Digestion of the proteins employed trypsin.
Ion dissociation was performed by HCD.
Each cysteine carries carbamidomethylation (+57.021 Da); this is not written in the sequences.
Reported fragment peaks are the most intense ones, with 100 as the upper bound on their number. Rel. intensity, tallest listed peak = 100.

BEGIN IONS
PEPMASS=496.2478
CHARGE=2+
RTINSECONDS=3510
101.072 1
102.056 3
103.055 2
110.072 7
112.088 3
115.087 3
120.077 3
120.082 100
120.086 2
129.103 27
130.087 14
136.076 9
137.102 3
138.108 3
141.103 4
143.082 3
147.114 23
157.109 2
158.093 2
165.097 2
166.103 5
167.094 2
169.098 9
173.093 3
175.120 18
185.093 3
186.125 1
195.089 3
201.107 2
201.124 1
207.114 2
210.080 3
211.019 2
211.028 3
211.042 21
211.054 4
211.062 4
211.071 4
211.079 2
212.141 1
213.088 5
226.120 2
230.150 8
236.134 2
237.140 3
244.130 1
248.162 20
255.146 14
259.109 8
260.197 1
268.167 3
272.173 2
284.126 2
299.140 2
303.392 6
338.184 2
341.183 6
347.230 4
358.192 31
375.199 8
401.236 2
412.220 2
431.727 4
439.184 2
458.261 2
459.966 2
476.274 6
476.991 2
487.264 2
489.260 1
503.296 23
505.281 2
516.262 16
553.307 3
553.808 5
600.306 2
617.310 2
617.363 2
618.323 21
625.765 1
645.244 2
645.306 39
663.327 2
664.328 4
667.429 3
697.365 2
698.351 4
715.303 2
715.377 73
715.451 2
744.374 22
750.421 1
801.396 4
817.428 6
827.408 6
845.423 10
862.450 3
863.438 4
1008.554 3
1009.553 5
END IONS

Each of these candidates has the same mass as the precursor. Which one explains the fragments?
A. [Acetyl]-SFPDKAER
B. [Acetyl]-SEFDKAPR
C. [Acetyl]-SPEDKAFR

(A)
Matched b and y fragment ions: 8 for A, 4 for B and 3 for C.

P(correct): 99%
Annotation:
102.056,a1+
112.088,imm. R-NH3
120.082,imm. F
157.109,y1-H2O+
158.093,y1-NH3+
175.120,y1+
185.093,internal-PD-CO
213.088,internal-PD
244.130,internal-DK
259.109,b2-H2O+
341.183,internal-PDK
358.192,y6++
375.199,y3+
412.220,internal-PDKA
431.727,y7++
503.296,y4+
618.323,y5+
697.365,y6-H2O+
698.351,y6-NH3+
715.377,y6+
845.423,y7-NH3+
862.450,y7+